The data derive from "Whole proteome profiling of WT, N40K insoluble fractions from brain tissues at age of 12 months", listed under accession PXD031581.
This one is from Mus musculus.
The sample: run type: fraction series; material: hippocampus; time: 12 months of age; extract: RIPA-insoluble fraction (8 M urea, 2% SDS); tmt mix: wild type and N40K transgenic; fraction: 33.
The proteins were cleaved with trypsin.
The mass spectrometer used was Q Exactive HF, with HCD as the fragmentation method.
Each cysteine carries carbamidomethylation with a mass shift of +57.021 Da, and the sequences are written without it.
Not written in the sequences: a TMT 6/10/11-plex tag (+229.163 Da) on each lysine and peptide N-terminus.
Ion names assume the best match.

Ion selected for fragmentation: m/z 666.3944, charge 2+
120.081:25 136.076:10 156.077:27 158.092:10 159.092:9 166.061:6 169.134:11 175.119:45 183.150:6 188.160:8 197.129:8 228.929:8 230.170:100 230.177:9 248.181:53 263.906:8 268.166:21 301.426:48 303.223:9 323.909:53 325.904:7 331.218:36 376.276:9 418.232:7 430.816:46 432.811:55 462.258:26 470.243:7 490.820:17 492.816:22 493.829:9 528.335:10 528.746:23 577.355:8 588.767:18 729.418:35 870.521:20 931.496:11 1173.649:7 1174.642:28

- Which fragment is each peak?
    158.092 y1-NH3
  175.119 y1
  230.170 cleaved tag
  268.166 int(PVA)
  303.223 a1
  331.218 b1
  462.258 b2
  470.243 int(PVAMA)
  729.418 b5
  870.521 y8
  931.496 b7

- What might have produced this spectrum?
  TMPVAMALLR, probability 99%

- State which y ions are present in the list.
  y1 and y8.